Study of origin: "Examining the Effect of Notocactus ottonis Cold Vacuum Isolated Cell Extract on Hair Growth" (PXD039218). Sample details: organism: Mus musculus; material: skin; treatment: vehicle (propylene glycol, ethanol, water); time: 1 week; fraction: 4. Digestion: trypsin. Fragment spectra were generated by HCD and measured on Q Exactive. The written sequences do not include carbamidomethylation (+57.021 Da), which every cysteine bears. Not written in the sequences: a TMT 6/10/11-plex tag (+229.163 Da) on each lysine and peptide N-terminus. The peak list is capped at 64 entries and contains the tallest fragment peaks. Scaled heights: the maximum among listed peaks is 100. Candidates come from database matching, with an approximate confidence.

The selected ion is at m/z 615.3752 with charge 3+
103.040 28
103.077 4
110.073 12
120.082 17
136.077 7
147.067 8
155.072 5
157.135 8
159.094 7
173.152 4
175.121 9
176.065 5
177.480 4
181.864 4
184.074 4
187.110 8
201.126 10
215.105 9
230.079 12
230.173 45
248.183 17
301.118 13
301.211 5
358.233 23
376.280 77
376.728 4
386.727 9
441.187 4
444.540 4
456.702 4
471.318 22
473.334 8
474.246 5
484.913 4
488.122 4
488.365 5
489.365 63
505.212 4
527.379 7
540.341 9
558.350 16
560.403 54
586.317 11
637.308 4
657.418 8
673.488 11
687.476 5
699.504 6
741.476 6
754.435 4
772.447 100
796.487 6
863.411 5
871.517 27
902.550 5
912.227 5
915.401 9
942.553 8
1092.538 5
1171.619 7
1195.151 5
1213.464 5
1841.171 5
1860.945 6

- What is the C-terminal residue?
  K (lysine).

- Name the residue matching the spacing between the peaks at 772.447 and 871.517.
  They sit 99.070 apart, and that matches valine (V) (residue mass 99.068).

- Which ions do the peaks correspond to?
    187.110 int. SV
  201.126 int. IS
  215.105 int. VD
  230.079 int. ND
  230.173 tag ion
  301.118 int. AND
  358.233 b1
  376.280 y1
  471.318 b2
  489.365 y2
  540.341 b3-H2O
  558.350 b3
  560.403 y3
  657.418 b4
  673.488 y4
  754.435 b5-H2O
  772.447 b5
  871.517 b6
  902.550 y6
  942.553 b7
  1171.619 b9

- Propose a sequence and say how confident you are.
  QISVDVANDLALK
Confidence: confident, 99%

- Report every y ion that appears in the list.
  y1, y2, y3, y4 and y6.